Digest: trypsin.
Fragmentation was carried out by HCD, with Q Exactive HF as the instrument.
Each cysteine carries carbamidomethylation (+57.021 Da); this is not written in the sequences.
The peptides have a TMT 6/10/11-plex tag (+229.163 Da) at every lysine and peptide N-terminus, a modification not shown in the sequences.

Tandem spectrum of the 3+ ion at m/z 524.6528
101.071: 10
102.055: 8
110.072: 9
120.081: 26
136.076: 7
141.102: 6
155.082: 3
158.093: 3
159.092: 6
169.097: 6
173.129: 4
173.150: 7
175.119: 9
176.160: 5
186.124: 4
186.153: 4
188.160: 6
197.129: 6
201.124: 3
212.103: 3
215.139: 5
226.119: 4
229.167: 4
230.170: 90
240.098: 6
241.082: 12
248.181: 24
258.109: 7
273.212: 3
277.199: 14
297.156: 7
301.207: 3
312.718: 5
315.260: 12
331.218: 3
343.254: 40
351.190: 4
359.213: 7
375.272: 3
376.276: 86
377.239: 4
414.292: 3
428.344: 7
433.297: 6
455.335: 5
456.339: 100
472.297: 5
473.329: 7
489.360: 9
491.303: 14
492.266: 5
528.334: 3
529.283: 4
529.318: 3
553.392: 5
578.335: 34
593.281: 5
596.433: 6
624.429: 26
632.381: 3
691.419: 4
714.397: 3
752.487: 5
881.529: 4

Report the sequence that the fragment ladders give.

Taking the precursor at m/z 524.6528 with its charge of 3+, we get a neutral mass of 1570.937 Da.

Starting from water plus a proton (19.018), the y series reads from the C-terminus:
y1 376.276: +357.258 = K(+229.16)
y2 491.303: +115.027 = D
y3 578.335: +87.032 = S
y4 691.419: +113.084 = L/I
From: last y ion; to: whole peptide (MH+); difference: 880.52 = an unresolved gap

b-ion series, N-terminus onward, starting at 1.007 (a proton):
b1 343.254: +342.247 = L/I with the terminal +229.16
b2 456.339: +113.085 = L/I
b3 553.392: +97.053 = P
b4 624.429: +71.037 = A
b5 752.487: +128.058 = Q
b6 881.529: +129.042 = E

Peptide matched to the spectrum: LLPAQELSDK, computed mass 1570.934 Da. The masses do not tell L from I, so that choice is not read from the ladders.

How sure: 99%
Annotated peaks: b2 at 456.339, intact tag at 230.170, y1 at 376.276, b1 at 343.254, y3 at 578.335, b4 at 624.429, y2 at 491.303, a1 at 315.260, imm(Q) at 101.071, imm(E) at 102.055, a2 at 428.344, internal PAQ at 297.156, internal QE at 258.109, internal PA at 169.097, internal PA-CO at 141.102, a4 at 596.433, internal QE-H2O at 240.098, b5 at 752.487, b3 at 553.392, b6 at 881.529, internal LS-CO at 173.129, y4 at 691.419, internal LS at 201.124